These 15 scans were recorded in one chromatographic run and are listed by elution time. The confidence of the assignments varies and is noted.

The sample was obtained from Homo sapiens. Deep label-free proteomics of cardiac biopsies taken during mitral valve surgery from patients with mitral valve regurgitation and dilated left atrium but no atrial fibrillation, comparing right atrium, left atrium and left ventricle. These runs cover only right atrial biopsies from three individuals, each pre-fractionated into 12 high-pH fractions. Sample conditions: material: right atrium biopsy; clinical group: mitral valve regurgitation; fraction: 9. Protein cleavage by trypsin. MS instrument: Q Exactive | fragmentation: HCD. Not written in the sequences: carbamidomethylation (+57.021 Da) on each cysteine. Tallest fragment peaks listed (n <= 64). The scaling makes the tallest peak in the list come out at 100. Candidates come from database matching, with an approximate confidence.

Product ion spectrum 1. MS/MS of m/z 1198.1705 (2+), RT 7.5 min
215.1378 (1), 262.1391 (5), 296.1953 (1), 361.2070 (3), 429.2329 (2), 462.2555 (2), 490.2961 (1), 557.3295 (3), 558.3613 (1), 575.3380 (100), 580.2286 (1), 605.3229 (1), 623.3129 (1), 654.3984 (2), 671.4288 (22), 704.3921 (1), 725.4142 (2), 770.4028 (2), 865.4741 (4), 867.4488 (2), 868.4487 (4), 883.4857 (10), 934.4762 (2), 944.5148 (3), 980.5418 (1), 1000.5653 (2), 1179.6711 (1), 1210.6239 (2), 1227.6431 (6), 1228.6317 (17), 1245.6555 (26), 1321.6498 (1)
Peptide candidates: none found

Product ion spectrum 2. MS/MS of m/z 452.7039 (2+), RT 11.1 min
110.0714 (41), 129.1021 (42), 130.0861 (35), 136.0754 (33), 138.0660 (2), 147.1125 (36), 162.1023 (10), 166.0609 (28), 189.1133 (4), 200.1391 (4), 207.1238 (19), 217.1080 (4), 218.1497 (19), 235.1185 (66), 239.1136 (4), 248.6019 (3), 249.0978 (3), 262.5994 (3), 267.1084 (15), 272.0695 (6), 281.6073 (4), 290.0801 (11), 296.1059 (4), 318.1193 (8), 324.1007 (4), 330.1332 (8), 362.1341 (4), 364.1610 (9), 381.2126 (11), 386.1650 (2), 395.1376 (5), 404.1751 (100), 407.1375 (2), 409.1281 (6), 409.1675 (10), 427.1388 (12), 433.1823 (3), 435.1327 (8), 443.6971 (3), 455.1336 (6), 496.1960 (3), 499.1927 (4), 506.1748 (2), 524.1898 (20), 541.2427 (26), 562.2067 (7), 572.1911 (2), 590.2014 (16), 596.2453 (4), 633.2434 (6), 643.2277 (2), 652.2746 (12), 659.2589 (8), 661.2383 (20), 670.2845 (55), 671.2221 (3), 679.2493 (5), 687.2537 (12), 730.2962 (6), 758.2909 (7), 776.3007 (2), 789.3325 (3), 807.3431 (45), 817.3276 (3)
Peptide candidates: unknown

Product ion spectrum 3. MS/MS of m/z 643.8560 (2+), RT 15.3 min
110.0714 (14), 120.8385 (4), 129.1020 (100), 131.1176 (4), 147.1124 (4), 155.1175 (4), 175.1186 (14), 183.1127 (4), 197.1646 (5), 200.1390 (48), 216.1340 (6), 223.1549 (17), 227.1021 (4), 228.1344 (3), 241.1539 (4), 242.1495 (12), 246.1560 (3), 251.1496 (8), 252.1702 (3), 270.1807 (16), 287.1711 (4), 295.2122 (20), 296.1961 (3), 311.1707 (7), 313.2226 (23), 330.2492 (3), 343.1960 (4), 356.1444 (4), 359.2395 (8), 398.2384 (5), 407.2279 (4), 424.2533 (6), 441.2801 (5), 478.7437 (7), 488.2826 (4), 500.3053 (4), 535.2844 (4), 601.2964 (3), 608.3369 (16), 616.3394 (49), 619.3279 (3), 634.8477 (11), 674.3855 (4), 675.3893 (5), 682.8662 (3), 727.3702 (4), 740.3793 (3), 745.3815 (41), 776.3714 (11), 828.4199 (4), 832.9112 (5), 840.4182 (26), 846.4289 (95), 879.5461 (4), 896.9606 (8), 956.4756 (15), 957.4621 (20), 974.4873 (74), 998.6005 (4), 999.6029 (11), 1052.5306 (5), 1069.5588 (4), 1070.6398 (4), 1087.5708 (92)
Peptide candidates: unidentified

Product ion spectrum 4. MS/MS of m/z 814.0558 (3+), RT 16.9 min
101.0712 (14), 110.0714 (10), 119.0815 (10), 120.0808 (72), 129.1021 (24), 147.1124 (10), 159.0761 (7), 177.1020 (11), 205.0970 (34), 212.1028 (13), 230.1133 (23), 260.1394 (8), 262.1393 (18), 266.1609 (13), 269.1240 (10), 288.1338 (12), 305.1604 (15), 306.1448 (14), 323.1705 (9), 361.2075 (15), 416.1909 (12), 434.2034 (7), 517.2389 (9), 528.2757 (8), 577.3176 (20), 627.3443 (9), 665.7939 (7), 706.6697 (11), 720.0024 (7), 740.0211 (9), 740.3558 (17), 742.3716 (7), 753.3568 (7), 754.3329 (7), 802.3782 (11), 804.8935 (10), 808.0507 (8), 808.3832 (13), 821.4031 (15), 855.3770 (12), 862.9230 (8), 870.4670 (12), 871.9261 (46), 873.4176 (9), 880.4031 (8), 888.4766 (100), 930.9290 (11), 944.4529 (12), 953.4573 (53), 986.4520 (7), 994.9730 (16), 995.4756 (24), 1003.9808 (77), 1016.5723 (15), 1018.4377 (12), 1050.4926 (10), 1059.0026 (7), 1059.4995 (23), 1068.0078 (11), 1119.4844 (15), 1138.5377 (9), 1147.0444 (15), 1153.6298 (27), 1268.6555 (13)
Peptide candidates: no confident match

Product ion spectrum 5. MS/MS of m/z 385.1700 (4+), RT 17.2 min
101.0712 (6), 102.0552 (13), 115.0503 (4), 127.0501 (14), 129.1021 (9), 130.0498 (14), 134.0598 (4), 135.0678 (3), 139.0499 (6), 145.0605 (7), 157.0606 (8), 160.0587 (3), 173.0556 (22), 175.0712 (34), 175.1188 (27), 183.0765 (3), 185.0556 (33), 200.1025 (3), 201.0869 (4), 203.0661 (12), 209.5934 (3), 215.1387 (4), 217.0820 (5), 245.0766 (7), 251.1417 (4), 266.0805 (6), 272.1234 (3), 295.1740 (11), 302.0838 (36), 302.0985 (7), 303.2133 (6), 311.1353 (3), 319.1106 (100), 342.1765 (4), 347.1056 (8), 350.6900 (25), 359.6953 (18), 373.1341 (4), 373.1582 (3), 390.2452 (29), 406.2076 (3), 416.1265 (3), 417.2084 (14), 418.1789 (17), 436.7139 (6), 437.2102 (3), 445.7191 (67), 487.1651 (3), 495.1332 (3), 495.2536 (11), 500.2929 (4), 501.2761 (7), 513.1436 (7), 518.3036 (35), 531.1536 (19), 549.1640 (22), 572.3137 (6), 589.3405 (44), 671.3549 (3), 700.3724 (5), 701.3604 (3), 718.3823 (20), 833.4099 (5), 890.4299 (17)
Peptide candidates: no peptide assigned

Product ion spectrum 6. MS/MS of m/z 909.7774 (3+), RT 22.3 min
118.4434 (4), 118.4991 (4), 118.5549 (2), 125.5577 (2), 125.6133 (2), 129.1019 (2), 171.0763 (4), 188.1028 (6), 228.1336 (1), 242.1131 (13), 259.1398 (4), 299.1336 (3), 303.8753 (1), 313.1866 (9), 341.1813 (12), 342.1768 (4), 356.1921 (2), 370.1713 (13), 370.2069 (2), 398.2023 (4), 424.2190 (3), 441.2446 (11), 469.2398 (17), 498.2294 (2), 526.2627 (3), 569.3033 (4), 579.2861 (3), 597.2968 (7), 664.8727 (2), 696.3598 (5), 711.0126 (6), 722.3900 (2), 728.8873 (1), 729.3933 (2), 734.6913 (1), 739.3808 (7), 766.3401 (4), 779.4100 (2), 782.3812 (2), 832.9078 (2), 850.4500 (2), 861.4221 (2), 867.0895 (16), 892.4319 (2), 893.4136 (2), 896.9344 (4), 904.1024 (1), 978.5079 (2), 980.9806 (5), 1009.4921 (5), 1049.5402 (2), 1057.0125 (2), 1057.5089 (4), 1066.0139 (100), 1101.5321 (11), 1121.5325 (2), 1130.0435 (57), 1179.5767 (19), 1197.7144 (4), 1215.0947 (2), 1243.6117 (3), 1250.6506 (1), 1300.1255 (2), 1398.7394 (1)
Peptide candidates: not identified

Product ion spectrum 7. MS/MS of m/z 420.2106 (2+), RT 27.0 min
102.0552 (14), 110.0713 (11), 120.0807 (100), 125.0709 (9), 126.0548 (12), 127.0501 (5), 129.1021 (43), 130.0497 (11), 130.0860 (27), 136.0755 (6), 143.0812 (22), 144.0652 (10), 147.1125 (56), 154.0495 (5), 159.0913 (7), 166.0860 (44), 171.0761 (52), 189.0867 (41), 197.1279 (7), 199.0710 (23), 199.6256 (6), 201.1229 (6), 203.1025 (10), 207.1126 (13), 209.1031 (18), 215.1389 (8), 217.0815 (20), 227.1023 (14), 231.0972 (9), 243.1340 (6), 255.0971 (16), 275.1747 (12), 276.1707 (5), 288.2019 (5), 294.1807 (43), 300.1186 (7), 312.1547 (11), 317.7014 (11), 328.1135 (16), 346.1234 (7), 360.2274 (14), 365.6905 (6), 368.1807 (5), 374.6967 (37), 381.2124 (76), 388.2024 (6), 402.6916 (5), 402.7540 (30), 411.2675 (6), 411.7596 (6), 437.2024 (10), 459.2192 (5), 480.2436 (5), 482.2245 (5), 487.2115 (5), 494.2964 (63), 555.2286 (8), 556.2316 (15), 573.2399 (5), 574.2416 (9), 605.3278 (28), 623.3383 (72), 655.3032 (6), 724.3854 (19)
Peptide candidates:
* DTESLFK [medium, 80%]
Peak identities:
102.0552 14 E immonium
110.0713 11 ?
120.0807 100 F immonium
125.0709 9 ?
126.0548 12 ?
127.0501 5 ?
129.1021 43 y1-H2O
130.0497 11 ?
130.0860 27 y1-NH3
136.0755 6 ?
143.0812 22 ?
144.0652 10 ?
147.1125 56 y1
154.0495 5 ?
159.0913 7 ?
166.0860 44 ?
171.0761 52 ?
189.0867 41 a2
197.1279 7 ?
199.0710 23 b2-H2O
199.6256 6 ?
201.1229 6 internal-SL
203.1025 10 internal-TE-CO
207.1126 13 ?
209.1031 18 ?
215.1389 8 ?
217.0815 20 b2
227.1023 14 ?
231.0972 9 internal-TE
243.1340 6 ?
255.0971 16 ?
275.1747 12 ?
276.1707 5 y2-H2O
288.2019 5 ?
294.1807 43 y2
300.1186 7 ?
312.1547 11 ?
317.7014 11 ?
328.1135 16 b3-H2O
346.1234 7 b3
360.2274 14 ?
365.6905 6 ?
368.1807 5 ?
374.6967 37 ?
381.2124 76 ?
388.2024 6 ?
402.6916 5 ?
402.7540 30 ?
411.2675 6 ?
411.7596 6 ?
437.2024 10 ?
459.2192 5 ?
480.2436 5 ?
482.2245 5 ?
487.2115 5 ?
494.2964 63 y4
555.2286 8 ?
556.2316 15 ?
573.2399 5 ?
574.2416 9 ?
605.3278 28 y5-H2O
623.3383 72 y5
655.3032 6 ?
724.3854 19 y6

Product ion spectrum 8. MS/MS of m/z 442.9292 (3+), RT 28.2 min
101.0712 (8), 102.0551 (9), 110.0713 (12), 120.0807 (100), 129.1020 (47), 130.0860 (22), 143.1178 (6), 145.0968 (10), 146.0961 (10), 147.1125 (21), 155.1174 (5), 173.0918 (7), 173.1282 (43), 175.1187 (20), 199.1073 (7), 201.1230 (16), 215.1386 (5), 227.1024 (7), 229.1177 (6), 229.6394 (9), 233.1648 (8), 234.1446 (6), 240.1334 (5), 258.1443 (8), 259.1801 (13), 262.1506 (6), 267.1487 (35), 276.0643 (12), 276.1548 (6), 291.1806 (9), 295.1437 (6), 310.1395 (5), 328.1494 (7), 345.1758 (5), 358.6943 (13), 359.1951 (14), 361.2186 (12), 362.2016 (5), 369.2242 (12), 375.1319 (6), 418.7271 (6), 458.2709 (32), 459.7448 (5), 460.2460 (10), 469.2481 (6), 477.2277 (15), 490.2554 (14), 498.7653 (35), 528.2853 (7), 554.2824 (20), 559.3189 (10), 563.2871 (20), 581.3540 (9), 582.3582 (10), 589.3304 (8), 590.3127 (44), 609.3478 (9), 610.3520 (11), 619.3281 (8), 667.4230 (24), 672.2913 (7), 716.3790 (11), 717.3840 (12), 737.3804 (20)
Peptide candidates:
* IQGKDLLTPVSR [medium, 70%]
Peak identities:
101.0712 8 Q immonium
102.0551 9 ?
110.0713 12 ?
120.0807 100 ?
129.1020 47 ?
130.0860 22 ?
143.1178 6 ?
145.0968 10 ?
146.0961 10 ?
147.1125 21 ?
155.1174 5 ?
173.0918 7 ?
173.1282 43 ?
175.1187 20 y1
199.1073 7 ?
201.1230 16 ?
215.1386 5 ?
227.1024 7 ?
229.1177 6 ?
229.6394 9 y4²⁺
233.1648 8 ?
234.1446 6 ?
240.1334 5 ?
258.1443 8 ?
259.1801 13 ?
262.1506 6 y2
267.1487 35 ?
276.0643 12 ?
276.1548 6 ?
291.1806 9 ?
295.1437 6 ?
310.1395 5 ?
328.1494 7 ?
345.1758 5 ?
358.6943 13 ?
359.1951 14 ?
361.2186 12 y3
362.2016 5 ?
369.2242 12 ?
375.1319 6 ?
418.7271 6 ?
458.2709 32 y4
459.7448 5 ?
460.2460 10 ?
469.2481 6 ?
477.2277 15 ?
490.2554 14 ?
498.7653 35 ?
528.2853 7 ?
554.2824 20 ?
559.3189 10 y5
563.2871 20 ?
581.3540 9 ?
582.3582 10 ?
589.3304 8 ?
590.3127 44 ?
609.3478 9 ?
610.3520 11 ?
619.3281 8 ?
667.4230 24 ?
672.2913 7 ?
716.3790 11 ?
717.3840 12 ?
737.3804 20 ?

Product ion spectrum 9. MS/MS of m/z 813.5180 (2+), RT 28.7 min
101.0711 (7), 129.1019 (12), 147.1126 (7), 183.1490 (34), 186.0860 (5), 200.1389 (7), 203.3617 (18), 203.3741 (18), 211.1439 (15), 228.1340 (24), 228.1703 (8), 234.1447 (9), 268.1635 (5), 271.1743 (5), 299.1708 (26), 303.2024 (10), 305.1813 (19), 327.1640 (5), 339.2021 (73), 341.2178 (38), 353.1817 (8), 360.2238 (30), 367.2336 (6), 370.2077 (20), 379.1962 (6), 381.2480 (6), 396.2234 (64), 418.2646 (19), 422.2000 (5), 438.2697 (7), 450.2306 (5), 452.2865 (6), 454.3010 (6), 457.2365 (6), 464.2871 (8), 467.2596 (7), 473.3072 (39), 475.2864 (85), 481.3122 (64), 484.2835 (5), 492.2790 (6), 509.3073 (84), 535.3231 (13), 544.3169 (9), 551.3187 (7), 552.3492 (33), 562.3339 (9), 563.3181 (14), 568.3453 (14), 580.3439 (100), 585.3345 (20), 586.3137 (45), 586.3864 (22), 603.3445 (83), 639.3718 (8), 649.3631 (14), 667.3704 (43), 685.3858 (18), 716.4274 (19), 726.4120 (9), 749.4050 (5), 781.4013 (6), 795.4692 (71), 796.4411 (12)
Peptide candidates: not identified

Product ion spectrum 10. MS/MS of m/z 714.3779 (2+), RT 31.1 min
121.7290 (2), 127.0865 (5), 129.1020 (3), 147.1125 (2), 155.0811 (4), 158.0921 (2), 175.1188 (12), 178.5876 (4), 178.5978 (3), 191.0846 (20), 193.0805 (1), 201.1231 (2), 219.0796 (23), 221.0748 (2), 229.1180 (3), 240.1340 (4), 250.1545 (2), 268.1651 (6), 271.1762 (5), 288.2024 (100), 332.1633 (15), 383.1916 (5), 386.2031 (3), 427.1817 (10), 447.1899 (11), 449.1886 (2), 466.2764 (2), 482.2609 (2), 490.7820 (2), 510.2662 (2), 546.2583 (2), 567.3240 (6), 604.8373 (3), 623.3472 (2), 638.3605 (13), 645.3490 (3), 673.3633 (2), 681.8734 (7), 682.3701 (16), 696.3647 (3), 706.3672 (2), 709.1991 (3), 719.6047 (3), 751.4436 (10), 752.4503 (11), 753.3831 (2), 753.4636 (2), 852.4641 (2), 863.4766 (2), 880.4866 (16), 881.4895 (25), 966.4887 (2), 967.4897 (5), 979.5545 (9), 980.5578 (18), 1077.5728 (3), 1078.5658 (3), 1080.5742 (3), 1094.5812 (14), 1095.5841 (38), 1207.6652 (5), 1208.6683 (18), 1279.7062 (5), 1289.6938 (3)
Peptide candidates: no peptide assigned

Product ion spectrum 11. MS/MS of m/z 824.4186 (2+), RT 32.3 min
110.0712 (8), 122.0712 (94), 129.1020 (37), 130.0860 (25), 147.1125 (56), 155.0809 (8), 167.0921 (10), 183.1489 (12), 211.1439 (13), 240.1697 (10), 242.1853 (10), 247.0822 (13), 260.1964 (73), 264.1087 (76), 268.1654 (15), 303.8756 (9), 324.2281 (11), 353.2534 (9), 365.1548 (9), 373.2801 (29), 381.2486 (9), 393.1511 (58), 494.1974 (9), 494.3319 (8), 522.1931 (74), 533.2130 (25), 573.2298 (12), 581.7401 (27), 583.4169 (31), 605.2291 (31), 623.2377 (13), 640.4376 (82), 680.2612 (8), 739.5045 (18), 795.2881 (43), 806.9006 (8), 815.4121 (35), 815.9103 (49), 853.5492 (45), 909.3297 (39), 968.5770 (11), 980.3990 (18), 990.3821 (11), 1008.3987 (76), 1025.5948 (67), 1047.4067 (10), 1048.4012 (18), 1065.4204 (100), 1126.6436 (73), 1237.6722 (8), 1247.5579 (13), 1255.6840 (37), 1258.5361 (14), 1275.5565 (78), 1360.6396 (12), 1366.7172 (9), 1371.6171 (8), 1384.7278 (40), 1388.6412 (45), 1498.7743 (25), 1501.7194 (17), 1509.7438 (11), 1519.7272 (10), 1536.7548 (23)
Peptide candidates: unassigned

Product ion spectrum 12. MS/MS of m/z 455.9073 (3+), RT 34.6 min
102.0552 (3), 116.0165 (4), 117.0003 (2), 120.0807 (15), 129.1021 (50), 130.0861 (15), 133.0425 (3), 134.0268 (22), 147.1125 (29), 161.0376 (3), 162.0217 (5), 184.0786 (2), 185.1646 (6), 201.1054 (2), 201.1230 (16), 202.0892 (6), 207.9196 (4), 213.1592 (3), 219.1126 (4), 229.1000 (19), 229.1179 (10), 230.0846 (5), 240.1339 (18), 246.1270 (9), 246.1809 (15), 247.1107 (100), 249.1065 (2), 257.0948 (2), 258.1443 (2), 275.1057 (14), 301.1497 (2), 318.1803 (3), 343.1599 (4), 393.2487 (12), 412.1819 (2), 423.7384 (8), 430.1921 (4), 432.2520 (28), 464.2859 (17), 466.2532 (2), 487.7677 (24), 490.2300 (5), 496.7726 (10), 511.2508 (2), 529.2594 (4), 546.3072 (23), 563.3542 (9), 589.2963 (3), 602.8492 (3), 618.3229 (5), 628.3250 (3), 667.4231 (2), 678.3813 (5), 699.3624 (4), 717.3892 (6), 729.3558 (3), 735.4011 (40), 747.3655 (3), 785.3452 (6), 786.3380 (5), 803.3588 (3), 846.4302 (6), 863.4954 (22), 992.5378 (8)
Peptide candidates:
* MVLATGDDLGFVK [fairly high, 85%]
Peak identities:
102.0552 3 ?
116.0165 4 ?
117.0003 2 ?
120.0807 15 F immonium
129.1021 50 y1-H2O
130.0861 15 y1-NH3
133.0425 3 ?
134.0268 22 ?
147.1125 29 y1
161.0376 3 ?
162.0217 5 ?
184.0786 2 ?
185.1646 6 ?
201.1054 2 ?
201.1230 16 ?
202.0892 6 ?
207.9196 4 ?
213.1592 3 ?
219.1126 4 ?
229.1000 19 ?
229.1179 10 ?
230.0846 5 ?
240.1339 18 ?
246.1270 9 ?
246.1809 15 y2
247.1107 100 ?
249.1065 2 ?
257.0948 2 ?
258.1443 2 ?
275.1057 14 ?
301.1497 2 ?
318.1803 3 ?
343.1599 4 ?
393.2487 12 y3
412.1819 2 ?
423.7384 8 ?
430.1921 4 ?
432.2520 28 ?
464.2859 17 ?
466.2532 2 ?
487.7677 24 ?
490.2300 5 ?
496.7726 10 ?
511.2508 2 ?
529.2594 4 ?
546.3072 23 ?
563.3542 9 y5
589.2963 3 ?
602.8492 3 ?
618.3229 5 ?
628.3250 3 ?
667.4231 2 ?
678.3813 5 y6
699.3624 4 ?
717.3892 6 ?
729.3558 3 ?
735.4011 40 ?
747.3655 3 ?
785.3452 6 b8-H2O
786.3380 5 ?
803.3588 3 b8
846.4302 6 ?
863.4954 22 ?
992.5378 8 ?

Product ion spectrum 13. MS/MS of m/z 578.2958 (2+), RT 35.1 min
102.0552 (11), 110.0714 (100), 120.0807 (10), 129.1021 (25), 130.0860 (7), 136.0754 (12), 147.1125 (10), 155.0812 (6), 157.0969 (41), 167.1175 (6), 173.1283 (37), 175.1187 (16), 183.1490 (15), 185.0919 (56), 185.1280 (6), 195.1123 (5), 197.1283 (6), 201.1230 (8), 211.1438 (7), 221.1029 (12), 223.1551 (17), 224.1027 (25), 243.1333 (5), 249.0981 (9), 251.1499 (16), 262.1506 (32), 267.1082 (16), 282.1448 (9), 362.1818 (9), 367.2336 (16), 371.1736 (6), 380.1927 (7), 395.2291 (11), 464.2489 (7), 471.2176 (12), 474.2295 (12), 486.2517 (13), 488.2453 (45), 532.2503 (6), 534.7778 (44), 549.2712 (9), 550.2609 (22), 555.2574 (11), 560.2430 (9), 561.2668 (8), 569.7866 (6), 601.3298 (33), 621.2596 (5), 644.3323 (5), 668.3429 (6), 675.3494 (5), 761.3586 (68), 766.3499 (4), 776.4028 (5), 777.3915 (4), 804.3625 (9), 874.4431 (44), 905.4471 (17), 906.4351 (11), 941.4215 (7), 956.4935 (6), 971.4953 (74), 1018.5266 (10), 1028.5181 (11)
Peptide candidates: none found

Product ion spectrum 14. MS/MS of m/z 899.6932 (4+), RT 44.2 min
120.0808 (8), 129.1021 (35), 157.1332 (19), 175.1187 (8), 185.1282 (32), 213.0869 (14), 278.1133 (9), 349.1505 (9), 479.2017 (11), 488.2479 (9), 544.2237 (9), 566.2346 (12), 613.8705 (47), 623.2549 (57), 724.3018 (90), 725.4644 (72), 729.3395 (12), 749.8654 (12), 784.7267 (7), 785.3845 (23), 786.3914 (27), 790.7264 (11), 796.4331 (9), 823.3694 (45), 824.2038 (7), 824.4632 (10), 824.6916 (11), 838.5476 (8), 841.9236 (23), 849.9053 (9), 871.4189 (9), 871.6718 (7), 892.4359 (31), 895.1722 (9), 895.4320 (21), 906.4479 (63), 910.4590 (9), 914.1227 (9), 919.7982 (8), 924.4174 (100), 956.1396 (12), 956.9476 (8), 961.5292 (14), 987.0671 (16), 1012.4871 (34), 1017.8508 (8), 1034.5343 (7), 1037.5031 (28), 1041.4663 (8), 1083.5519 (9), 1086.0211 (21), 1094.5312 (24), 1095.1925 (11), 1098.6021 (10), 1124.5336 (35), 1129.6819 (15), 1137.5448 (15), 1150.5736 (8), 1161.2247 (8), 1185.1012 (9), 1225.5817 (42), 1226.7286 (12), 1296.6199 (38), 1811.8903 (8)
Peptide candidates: no reliable match

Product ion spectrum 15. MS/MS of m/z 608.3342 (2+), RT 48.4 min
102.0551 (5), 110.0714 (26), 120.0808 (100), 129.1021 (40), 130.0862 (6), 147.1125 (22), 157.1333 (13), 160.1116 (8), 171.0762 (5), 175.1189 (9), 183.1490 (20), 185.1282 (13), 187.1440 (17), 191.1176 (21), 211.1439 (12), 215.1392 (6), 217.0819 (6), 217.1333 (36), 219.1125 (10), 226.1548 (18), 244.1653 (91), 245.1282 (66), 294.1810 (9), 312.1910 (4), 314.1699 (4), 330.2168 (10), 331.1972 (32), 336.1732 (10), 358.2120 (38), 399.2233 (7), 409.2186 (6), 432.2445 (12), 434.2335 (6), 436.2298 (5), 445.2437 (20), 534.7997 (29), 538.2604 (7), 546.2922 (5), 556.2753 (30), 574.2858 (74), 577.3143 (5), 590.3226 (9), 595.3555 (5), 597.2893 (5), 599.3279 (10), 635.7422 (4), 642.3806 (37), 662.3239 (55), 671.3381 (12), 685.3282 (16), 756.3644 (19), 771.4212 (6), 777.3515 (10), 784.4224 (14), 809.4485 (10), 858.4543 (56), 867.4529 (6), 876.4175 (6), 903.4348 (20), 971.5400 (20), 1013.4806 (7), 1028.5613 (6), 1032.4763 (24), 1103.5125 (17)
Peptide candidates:
* FPLDTLIPDGK [medium, 65%]
Peak identities:
102.0551 5 ?
110.0714 26 ?
120.0808 100 F immonium
129.1021 40 y1-H2O
130.0862 6 y1-NH3
147.1125 22 y1
157.1333 13 ?
160.1116 8 ?
171.0762 5 ?
175.1189 9 ?
183.1490 20 internal-PL-CO
185.1282 13 ?
187.1440 17 internal-TL-CO
191.1176 21 ?
211.1439 12 internal-PL
215.1392 6 internal-TL
217.0819 6 internal-DT
217.1333 36 a2
219.1125 10 ?
226.1548 18 ?
244.1653 91 ?
245.1282 66 b2
294.1810 9 ?
312.1910 4 ?
314.1699 4 ?
330.2168 10 a3
331.1972 32 ?
336.1732 10 ?
358.2120 38 b3
399.2233 7 ?
409.2186 6 ?
432.2445 12 ?
434.2335 6 ?
436.2298 5 ?
445.2437 20 ?
534.7997 29 y10²⁺
538.2604 7 ?
546.2922 5 a5
556.2753 30 b5-H2O
574.2858 74 b5
577.3143 5 ?
590.3226 9 ?
595.3555 5 ?
597.2893 5 ?
599.3279 10 prec-H2O²⁺
635.7422 4 ?
642.3806 37 y6
662.3239 55 ?
671.3381 12 ?
685.3282 16 ?
756.3644 19 ?
771.4212 6 ?
777.3515 10 ?
784.4224 14 ?
809.4485 10 ?
858.4543 56 y8
867.4529 6 ?
876.4175 6 ?
903.4348 20 ?
971.5400 20 y9
1013.4806 7 ?
1028.5613 6 ?
1032.4763 24 ?
1103.5125 17 ?